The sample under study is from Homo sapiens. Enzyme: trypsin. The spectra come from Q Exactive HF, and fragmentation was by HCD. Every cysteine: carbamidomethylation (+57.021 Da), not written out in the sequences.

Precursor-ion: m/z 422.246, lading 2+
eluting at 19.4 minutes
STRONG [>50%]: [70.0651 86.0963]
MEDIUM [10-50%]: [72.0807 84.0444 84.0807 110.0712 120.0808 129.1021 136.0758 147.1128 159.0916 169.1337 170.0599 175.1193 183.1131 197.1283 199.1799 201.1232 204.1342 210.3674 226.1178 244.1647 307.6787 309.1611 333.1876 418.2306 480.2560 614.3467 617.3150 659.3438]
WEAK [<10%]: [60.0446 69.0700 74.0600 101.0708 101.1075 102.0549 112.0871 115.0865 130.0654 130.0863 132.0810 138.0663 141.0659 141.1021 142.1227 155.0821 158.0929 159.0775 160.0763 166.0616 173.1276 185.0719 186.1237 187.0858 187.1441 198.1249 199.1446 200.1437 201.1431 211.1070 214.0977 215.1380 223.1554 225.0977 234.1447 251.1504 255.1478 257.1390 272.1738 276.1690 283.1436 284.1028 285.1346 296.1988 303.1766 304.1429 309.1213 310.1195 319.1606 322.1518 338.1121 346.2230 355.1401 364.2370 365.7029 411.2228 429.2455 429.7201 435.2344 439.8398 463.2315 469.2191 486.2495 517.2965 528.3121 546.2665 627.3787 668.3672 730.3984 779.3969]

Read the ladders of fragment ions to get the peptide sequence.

The precursor appears at m/z 422.246 with charge 2+; its neutral mass is 842.477 Da.

y series read C-terminus first; origin at water plus a proton (19.018):
y1 175.1193: +156.1015 = R
y2 276.1690: +101.0497 = T
y3 333.1876: +57.0186 = G
y4 480.2560: +147.0684 = F
y5 617.3150: +137.0590 = H
y6 730.3984: +113.0834 = L/I
MH+ exceeds the last y ion by 113.09, corresponding to L/I

Record: peptide IIHFGTR, matched; mass 842.476 Da, calculated. The masses do not tell L from I, so that choice is not read from the ladders.

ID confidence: secure
Fragment ions:
74.0600	Imm-T
86.0963	Imm-L/I
110.0712	Imm-H
112.0871	Imm-R-NH3
120.0808	Imm-F
158.0929	y1-NH3
175.1193	y1
199.1799	a2
276.1690	y2
309.1611	y5++
333.1876	y3
346.2230	b3-H2O
364.2370	b3
365.7029	y6++
463.2315	y4-NH3
480.2560	y4
617.3150	y5
730.3984	y6